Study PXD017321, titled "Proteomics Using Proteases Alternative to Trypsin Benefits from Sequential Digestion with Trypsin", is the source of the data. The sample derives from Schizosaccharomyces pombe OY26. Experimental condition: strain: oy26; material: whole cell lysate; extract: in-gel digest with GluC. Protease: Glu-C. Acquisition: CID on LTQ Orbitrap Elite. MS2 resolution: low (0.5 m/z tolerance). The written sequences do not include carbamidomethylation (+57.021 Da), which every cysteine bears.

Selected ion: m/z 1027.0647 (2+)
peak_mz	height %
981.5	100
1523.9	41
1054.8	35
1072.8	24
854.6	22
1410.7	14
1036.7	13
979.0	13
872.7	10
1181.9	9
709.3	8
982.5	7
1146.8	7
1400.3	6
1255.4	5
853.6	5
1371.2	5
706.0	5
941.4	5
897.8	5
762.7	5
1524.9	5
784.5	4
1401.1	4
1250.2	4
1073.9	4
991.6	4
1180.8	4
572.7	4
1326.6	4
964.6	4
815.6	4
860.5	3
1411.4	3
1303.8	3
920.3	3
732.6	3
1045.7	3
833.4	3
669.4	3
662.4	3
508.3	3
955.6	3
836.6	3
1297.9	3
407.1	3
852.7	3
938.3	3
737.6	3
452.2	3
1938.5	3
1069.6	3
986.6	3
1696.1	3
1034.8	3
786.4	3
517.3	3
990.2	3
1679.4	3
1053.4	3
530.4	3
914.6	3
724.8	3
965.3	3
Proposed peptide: [Delta:H(2)C(2)]-VAPSQLSYSLPQIIPVVSE (35%); or another sequence or form (65%)
Precursor neutral mass: 2052.115 Da
Fragment assignments: 981.5 y9, 1523.9 b14, 1054.8 b10-H2O, 1072.8 b10, 854.6 b8-H2O, 1410.7 b13, 872.7 b8, 1181.9 y11, 709.3 b7, 982.5 y9 iso1, 1524.9 b14 iso1, 1073.9 b10 iso1, 964.6 y9-NH3, 1297.9 b12, 530.4 y5